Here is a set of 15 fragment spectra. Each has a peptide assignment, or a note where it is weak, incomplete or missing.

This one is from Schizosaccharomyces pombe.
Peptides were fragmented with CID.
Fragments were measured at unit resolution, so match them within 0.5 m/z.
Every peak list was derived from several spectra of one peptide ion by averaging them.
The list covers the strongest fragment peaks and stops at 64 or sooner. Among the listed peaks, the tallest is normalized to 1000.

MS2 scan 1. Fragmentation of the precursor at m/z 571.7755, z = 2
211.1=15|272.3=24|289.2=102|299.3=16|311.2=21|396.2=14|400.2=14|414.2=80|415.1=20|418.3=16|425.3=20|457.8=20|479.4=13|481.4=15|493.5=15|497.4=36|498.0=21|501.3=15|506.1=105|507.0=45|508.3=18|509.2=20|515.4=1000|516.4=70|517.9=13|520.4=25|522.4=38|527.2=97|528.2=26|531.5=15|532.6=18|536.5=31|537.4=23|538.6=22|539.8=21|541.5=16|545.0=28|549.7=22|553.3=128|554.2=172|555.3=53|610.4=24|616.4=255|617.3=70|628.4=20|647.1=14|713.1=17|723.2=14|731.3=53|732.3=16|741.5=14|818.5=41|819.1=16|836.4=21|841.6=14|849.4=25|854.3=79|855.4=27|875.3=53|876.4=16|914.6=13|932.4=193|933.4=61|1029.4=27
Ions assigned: 289.2 (y2) | 506.1 (y10-H2O++) | 509.2 (b6-H2O) | 515.4 (y4 or y10++) | 527.2 (b6) | 528.2 (b6 iso1) | 610.4 (b7-H2O) | 616.4 (y5) | 617.3 (y5 iso1) | 628.4 (b7) | 731.3 (y6) | 732.3 (y6 iso1) | 818.5 (y7) | 836.4 (b9-H2O) | 854.3 (b9) | 855.4 (b9 iso1) | 875.3 (y8) | 876.4 (y8 iso1) | 932.4 (y9) | 933.4 (y9 iso1) | 1029.4 (y10)
Rank 1: LPGGSDTPENR
Est. probability: 99%
Alternatives: none
Monoisotopic mass: 1141.5364 Da
From protein: Alpha-amylase 1 (aah1, O74922)
Species: Schizosaccharomyces pombe
Order not shown by the fragments: P8-E9, N10-R11

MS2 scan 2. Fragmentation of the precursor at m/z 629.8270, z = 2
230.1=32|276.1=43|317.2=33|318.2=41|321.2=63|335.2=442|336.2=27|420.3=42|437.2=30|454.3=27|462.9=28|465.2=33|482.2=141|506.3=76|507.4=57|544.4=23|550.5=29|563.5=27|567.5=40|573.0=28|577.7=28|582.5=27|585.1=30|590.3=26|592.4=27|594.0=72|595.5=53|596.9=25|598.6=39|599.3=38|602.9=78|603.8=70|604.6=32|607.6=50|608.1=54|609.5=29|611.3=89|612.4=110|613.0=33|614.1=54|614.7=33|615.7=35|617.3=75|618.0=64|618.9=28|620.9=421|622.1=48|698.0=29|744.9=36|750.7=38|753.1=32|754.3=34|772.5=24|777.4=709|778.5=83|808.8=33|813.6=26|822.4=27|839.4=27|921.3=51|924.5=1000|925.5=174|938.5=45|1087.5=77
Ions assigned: 317.2 (b3-H2O) | 318.2 (b3-NH3) | 321.2 (y3) | 335.2 (b3) | 420.3 (y4) | 465.2 (b4-NH3) | 482.2 (b4) | 620.9 (p-H2O++) | 777.4 (y7) | 778.5 (y7 iso1) | 822.4 (b7-NH3) | 839.4 (b7) | 924.5 (y8) | 925.5 (y8 iso1) | 938.5 (b8) | 1087.5 (y9)
Rank 1: NGYFPLFVSSK
Est. probability: 99%
Alternatives: none
Monoisotopic mass: 1257.6394 Da
From protein: Putative proline--tRNA ligase C19C7.06 (prs1, O60155)
Species: Schizosaccharomyces pombe
Order not shown by the fragments: N1-G2, P5-F7, S9-K11

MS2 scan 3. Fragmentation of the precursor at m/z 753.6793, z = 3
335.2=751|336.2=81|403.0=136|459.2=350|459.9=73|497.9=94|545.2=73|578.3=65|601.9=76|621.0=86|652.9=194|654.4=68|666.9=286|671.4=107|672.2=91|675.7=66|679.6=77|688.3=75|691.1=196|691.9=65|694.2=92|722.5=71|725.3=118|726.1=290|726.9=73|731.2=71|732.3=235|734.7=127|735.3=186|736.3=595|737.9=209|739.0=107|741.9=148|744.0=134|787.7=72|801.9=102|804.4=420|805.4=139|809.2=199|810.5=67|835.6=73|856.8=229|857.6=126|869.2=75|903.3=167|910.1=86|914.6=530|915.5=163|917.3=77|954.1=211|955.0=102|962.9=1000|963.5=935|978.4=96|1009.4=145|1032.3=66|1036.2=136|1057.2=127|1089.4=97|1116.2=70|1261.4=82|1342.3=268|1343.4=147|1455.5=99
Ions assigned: 335.2 (y2) | 459.2 (y7++) | 545.2 (y9++) | 578.3 (y4) | 601.9 (y10++) | 652.9 (y16+++) | 675.7 (y11++) | 691.1 (y17+++) | 694.2 (b6) | 726.1 (y12++) | 804.4 (y6) | 805.4 (y6 iso1) | 809.2 (b7) | 856.8 (y14++) | 914.6 (y15++) | 917.3 (y7) | 954.1 (b17-H2O++) | 962.9 (b17++) | 978.4 (y16++) | 1032.3 (y8) | 1036.2 (y17++) | 1089.4 (y9) | 1455.5 (b13)
Rank 1: STDKDFDTFLGDLPEKDC(cam)R
Est. probability: 99%
Alternatives: none
Monoisotopic mass: 2258.0161 Da
From protein: Cofilin (cof1, P78929)
Species: Schizosaccharomyces pombe
Order not shown by the fragments: S1-T2, P14-E15, K16-D17, C18-R19

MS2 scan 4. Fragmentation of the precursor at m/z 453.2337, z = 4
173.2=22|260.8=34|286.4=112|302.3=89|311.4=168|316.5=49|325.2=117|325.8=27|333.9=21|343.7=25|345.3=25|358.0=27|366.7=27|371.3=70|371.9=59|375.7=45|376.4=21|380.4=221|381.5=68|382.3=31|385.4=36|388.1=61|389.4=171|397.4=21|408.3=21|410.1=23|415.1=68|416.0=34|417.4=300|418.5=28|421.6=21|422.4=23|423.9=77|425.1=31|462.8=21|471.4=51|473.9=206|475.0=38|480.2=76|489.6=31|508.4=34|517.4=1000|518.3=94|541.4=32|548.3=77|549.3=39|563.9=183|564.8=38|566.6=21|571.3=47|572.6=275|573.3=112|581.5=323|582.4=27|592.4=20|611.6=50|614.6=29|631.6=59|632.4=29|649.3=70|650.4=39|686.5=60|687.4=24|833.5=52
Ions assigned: 286.4 (y5++) | 325.2 (b5++) | 380.4 (b6-H2O++ or y3-NH3) | 389.4 (b6++) | 397.4 (y3) | 417.4 (y7++) | 473.9 (y8++) | 517.4 (y9++) | 548.3 (b4) | 571.3 (y5) | 581.5 (y10++) | 649.3 (b5) | 650.4 (b5 iso1) | 686.5 (y6) | 687.4 (y6 iso1) | 833.5 (y7)
Rank 1: LRDYTQSLFDSSHIK
Est. probability: 99%
Alternatives: none
Monoisotopic mass: 1808.9057 Da
From protein: Probable NADH-ubiquinone oxidoreductase C3A11.07, mitochondrial (SPAC3A11.07, O14121)
Species: Schizosaccharomyces pombe
Order not shown by the fragments: L1-Y4, H13-K15

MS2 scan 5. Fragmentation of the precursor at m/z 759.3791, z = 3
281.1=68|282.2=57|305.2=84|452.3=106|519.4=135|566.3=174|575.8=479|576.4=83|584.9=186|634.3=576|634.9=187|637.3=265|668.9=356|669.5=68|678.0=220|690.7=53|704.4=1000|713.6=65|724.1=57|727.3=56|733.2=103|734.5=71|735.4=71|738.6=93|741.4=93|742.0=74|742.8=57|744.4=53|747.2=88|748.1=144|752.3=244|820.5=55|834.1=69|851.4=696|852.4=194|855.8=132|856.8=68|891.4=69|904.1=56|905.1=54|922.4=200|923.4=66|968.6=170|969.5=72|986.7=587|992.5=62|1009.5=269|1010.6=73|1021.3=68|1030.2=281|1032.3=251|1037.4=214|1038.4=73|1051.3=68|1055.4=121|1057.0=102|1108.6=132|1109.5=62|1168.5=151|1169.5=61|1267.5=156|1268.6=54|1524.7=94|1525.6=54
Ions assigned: 575.8 (y10-H2O++) | 584.9 (y10++) | 634.3 (y11++) | 704.4 (b13++) | 851.4 (y7-NH3) | 852.4 (y7-NH3 iso1) | 922.4 (b17++) | 986.7 (b18++) | 1009.5 (b9) | 1010.6 (b9 iso1) | 1108.6 (b10) | 1109.5 (b10 iso1) | 1168.5 (y10) | 1169.5 (y10 iso1) | 1267.5 (y11) | 1268.6 (y11 iso1)
Rank 1: ISGC(cam)ADYELVVSNKPPLEER
Est. probability: 90%
Alternatives: none
Monoisotopic mass: 2275.1154 Da
From protein: PAN2-PAN3 deadenylation complex subunit pan3 (ppk26, Q9UST1)
Species: Schizosaccharomyces pombe
Order not shown by the fragments: I1-L9, V11-N13, K14-L17, E19-R20

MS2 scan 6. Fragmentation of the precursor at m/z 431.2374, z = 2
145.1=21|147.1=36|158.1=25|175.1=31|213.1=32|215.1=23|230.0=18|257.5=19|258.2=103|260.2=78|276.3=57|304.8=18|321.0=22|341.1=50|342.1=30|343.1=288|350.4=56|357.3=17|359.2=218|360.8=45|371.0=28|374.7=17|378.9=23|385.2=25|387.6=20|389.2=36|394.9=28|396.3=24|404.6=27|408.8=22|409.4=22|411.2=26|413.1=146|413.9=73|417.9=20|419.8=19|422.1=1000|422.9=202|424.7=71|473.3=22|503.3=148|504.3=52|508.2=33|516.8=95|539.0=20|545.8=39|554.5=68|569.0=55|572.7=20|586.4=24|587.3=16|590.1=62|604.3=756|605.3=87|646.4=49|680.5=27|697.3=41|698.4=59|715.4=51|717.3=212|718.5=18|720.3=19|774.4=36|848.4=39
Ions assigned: 145.1 (b2) | 147.1 (y1) | 258.2 (b3) | 276.3 (y2) | 341.1 (b4-H2O) | 359.2 (b4) | 389.2 (y3) | 422.1 (p-H2O++) | 473.3 (b5) | 503.3 (y4) | 504.3 (y4 iso1) | 604.3 (y5) | 605.3 (y5 iso1) | 697.3 (b7-H2O) | 698.4 (b7-NH3) | 715.4 (b7) | 717.3 (y6) | 774.4 (y7)
Rank 1: SGLTNLEK
Est. probability: 99%
Alternatives: none
Monoisotopic mass: 860.4603 Da
From protein: ADP-ribosylation factor guanine nucleotide-exchange factor sec72 (sec72, Q9P7V5)
Species: Schizosaccharomyces pombe
Order not shown by the fragments: none

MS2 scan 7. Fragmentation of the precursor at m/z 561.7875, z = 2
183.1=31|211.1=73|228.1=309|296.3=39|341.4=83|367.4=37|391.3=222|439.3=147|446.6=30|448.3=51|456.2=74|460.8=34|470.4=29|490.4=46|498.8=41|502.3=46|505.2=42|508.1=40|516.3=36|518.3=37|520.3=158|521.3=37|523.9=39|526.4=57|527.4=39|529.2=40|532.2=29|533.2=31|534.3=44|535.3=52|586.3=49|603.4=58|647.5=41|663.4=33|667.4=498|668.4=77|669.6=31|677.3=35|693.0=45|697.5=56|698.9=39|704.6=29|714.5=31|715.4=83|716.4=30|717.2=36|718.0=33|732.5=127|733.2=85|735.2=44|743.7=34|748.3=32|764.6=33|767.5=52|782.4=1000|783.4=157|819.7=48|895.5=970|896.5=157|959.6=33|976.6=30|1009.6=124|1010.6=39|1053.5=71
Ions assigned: 228.1 (b2) | 341.4 (b3) | 391.3 (y3) | 439.3 (b4-NH3) | 448.3 (y7++) | 520.3 (y4-H2O) | 667.4 (y5) | 668.4 (y5 iso1) | 714.5 (b6-H2O) | 715.4 (b6-NH3) | 716.4 (b6-NH3 iso1) | 732.5 (b6) | 782.4 (y6) | 783.4 (y6 iso1) | 895.5 (y7) | 896.5 (y7 iso1) | 959.6 (b8-NH3)
Rank 1: KVIDEFDEK
Est. probability: 70%
Alternatives: KVIDFEDEK (25%)

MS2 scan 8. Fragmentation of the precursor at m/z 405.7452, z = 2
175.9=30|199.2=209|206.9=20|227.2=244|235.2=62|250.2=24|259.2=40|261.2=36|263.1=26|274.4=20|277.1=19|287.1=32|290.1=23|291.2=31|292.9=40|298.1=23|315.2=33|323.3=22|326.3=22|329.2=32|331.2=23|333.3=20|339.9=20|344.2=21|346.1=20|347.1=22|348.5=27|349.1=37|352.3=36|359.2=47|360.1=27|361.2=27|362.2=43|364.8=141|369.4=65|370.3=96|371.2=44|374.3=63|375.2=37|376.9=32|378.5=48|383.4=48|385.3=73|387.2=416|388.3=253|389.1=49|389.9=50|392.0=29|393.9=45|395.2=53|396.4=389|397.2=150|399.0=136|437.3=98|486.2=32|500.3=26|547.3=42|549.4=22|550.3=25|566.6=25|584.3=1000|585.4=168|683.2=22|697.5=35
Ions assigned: 199.2 (a2) | 227.2 (b2) | 261.2 (y2) | 326.3 (b3) | 395.2 (b4-H2O) | 396.4 (p-H2O++) | 550.3 (b5) | 584.3 (y5) | 585.4 (y5 iso1)
Rank 1: LLVSHNK
Est. probability: 70%
Alternatives: none

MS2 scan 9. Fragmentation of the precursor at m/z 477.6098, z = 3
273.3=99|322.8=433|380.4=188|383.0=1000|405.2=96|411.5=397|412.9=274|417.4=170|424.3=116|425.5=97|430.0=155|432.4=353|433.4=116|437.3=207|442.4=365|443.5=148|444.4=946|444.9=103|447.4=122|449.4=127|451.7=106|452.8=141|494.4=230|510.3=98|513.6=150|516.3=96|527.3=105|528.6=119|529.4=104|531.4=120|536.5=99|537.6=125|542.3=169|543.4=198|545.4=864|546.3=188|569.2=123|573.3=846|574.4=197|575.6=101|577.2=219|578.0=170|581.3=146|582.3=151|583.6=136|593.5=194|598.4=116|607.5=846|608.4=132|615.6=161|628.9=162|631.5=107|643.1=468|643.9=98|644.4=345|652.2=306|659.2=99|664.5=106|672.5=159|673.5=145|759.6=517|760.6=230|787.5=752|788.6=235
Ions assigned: 322.8 (y5++) | 380.4 (y6++) | 424.3 (b4-H2O) | 430.0 (y7++) | 432.4 (y3) | 433.4 (y3 iso1) | 442.4 (b4) | 443.5 (b4 iso1) | 545.4 (y4) | 546.3 (y4 iso1) | 573.3 (b5) | 574.4 (b5 iso1) | 581.3 (y10++) | 643.1 (b11++) | 644.4 (y5) | 672.5 (b6) | 759.6 (y6) | 760.6 (y6 iso1) | 787.5 (b7) | 788.6 (b7 iso1)
Rank 1: IRATMVDVLREK
Est. probability: 99%
Alternatives: none
Monoisotopic mass: 1429.8075 Da
From protein: Phosphomannomutase (pmm1, Q9UTJ2)
Species: Schizosaccharomyces pombe
Order not shown by the fragments: I1-R2, A3-T4, R10-E11

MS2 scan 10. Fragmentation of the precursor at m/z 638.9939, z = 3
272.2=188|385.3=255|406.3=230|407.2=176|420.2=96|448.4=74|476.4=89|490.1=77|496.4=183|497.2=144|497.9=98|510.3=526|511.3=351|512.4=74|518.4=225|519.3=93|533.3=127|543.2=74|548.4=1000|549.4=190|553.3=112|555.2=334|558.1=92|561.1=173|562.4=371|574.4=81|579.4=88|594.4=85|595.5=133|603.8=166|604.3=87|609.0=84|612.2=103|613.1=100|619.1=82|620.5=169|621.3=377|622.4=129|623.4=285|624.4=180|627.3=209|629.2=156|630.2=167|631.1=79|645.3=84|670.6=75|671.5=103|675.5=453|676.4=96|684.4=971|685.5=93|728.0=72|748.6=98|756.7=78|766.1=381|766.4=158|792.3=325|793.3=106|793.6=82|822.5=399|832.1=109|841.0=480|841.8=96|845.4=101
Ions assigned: 272.2 (y2) | 385.3 (y3) | 448.4 (y7++) | 497.9 (y8++) | 548.4 (y4) | 549.4 (y4 iso1) | 562.4 (y9++) | 574.4 (b5) | 645.3 (b6) | 671.5 (y11++) | 675.5 (b12-H2O++) | 684.4 (b12++) | 728.0 (y12++) | 748.6 (y6) | 766.1 (b13++) | 792.3 (b7 or y13++) | 822.5 (b14++) | 841.0 (y14++)
Rank 1: SFPEIAFEVM(ox)SLYIPR
Est. probability: 99%
Alternatives: none
Monoisotopic mass: 1913.9597 Da
From protein: Threonine synthase (thrc, Q42598)
Species: Schizosaccharomyces pombe
Order not shown by the fragments: S1-F2, P3-E4, S11-L12, P15-R16

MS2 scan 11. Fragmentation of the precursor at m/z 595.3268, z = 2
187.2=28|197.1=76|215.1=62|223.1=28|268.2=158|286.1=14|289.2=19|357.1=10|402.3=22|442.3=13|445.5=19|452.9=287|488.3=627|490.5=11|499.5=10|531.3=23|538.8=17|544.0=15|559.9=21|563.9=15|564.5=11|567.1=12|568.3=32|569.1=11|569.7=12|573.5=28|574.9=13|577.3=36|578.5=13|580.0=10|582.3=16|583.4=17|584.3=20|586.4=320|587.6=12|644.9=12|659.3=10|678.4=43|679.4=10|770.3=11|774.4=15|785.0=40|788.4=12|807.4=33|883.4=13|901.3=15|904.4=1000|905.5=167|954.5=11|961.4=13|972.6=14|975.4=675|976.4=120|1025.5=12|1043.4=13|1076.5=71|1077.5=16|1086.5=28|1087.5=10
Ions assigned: 187.2 (a2) | 197.1 (b2-H2O) | 215.1 (b2) | 268.2 (b3-H2O) | 402.3 (y4) | 452.9 (y8++) | 488.3 (y9++) | 531.3 (y5) | 586.4 (p-H2O++) | 678.4 (y6) | 679.4 (y6 iso1) | 807.4 (y7) | 904.4 (y8) | 905.5 (y8 iso1) | 975.4 (y9) | 976.4 (y9 iso1) | 1076.5 (y10) | 1077.5 (y10 iso1)
Rank 1: ITAPEFEIAAK
Est. probability: 99%
Alternatives: none
Monoisotopic mass: 1188.6390 Da
From protein: Adenylosuccinate lyase (ade8, O60105)
Species: Schizosaccharomyces pombe
Order not shown by the fragments: I8-K11

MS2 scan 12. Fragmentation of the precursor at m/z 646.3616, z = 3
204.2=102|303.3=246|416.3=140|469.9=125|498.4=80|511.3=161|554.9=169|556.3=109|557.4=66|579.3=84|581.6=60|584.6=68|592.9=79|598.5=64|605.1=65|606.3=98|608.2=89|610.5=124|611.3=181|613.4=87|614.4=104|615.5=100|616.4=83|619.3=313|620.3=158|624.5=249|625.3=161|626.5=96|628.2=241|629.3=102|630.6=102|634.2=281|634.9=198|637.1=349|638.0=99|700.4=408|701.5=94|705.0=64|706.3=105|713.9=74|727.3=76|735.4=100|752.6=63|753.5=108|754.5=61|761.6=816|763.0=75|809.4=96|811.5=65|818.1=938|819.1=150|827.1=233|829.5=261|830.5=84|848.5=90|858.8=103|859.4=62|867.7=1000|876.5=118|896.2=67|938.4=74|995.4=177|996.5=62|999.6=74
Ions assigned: 204.2 (y2) | 303.3 (y3) | 416.3 (y4) | 469.9 (b9++) | 498.4 (b10++) | 511.3 (b5) | 554.9 (b11++) | 592.9 (y12++) | 606.3 (b6-H2O) | 610.5 (b12-H2O++) | 619.3 (b12++) | 624.5 (b6) | 700.4 (y7) | 701.5 (y7 iso1) | 713.9 (y14++) | 735.4 (b7-H2O) | 752.6 (b15-H2O++) | 753.5 (b7) | 754.5 (b7 iso1) | 761.6 (b15++) | 811.5 (y8-H2O) | 818.1 (b16++) | 829.5 (y8) | 830.5 (y8 iso1) | 867.7 (b17++) | 896.2 (b18++) | 938.4 (b9) | 995.4 (b10) | 996.5 (b10 iso1) | 999.6 (y10)
Rank 1: PAQTILENAGLEGNLIVGK
Est. probability: 99%
Alternatives: none
Monoisotopic mass: 1936.0629 Da
From protein: Heat shock protein 60, mitochondrial (hsp60, Q09864)
Species: Schizosaccharomyces pombe
Order not shown by the fragments: P1-I5, N8-A9, G13-L15

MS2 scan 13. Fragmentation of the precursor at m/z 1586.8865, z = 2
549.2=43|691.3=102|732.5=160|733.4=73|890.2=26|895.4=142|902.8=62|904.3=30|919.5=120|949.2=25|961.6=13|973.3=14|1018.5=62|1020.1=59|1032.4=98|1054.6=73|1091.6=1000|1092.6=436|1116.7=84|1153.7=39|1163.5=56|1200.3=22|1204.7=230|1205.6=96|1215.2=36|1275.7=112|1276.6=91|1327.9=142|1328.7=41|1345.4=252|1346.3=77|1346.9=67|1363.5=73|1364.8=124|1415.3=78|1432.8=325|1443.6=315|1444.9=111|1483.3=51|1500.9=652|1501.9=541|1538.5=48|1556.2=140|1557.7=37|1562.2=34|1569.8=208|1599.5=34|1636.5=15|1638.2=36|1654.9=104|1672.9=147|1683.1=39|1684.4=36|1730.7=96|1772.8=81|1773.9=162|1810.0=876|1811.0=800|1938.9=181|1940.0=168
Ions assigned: 691.3 (b7-H2O) | 732.5 (y6) | 733.4 (y6 iso1) | 895.4 (y7) | 919.5 (b9) | 1032.4 (b10) | 1091.6 (y9) | 1092.6 (y9 iso1) | 1116.7 (b11-NH3) | 1204.7 (y10) | 1205.6 (y10 iso1) | 1275.7 (y11) | 1276.6 (y11 iso1) | 1443.6 (y13) | 1500.9 (y14) | 1501.9 (y14 iso1) | 1654.9 (b16-H2O) | 1672.9 (b16) | 1810.0 (y17) | 1811.0 (y17 iso1) | 1938.9 (y18) | 1940.0 (y18 iso1)
Rank 1: LPVPSTNPILTTEPIVGPAALPVYPSPLYR
Est. probability: 85%
Alternatives: none
Monoisotopic mass: 3171.7584 Da
From protein: Thiol-specific monooxygenase (fmo1, Q9HFE4)
Species: Schizosaccharomyces pombe
Order not shown by the fragments: L1-I9, P14-V16, P18-A19, P22-V23, P25-R30

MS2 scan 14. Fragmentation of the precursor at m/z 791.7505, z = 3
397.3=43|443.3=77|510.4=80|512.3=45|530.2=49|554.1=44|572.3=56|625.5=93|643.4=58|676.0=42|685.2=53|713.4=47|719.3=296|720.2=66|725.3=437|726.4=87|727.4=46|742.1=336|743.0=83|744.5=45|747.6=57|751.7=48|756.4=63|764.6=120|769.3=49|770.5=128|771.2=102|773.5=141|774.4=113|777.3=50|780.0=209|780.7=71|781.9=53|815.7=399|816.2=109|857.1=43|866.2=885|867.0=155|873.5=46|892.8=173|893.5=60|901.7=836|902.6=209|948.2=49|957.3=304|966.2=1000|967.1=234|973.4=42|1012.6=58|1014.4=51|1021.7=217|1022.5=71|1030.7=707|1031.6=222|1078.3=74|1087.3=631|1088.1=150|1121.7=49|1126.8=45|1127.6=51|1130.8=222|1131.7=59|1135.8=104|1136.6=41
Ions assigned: 397.3 (y3) | 443.3 (b4) | 510.4 (y4) | 572.3 (b5) | 625.5 (y5) | 643.4 (b6) | 725.3 (y18+++) | 742.1 (y12++) | 744.5 (b7) | 815.7 (y13++) | 866.2 (y14++) | 873.5 (b8-H2O) | 901.7 (y15++) | 966.2 (y16++) | 1014.4 (y8) | 1021.7 (y17-H2O++) | 1030.7 (y17++) | 1087.3 (y18++) | 1127.6 (y9) | 1130.8 (y19++)
Rank 1: LSLEEATFNQIIM(ox)ELDILHK
Est. probability: 99%
Alternatives: none
Monoisotopic mass: 2372.2297 Da
From protein: Protein kinase wis1 (wis1, P33886)
Species: Schizosaccharomyces pombe
Order not shown by the fragments: N9-I11, M13-L15, L18-K20

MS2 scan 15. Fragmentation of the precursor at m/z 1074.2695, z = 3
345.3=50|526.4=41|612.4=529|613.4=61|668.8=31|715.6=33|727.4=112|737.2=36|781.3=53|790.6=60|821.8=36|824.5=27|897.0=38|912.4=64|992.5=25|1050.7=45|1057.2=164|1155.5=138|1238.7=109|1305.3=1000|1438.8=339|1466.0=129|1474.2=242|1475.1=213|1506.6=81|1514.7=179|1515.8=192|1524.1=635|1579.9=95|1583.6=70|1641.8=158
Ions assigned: 345.3 (y3) | 526.4 (b5) | 612.4 (y6) | 727.4 (y7) | 790.6 (b15++) | 821.8 (y15++) | 824.5 (y8-NH3) | 912.4 (b9) | 1050.7 (y10-H2O) | 1155.5 (y11 or y21++) | 1238.7 (b23-H2O++) | 1438.8 (b27++) | 1474.2 (b28++) | 1514.7 (b29-H2O++) | 1515.8 (b29-NH3++) | 1524.1 (b29++) | 1579.9 (b15) | 1641.8 (y15)
Rank 1: KGQVLSVSINPETIIPYILSNLNDPGLAVR
Est. probability: 90%
Alternatives: none
Monoisotopic mass: 3219.7867 Da
From protein: Probable clathrin heavy chain (chc1, Q10161)
Species: Schizosaccharomyces pombe
Order not shown by the fragments: K1-L5, S6-I9, N10-I15, P16-N23, P25-L27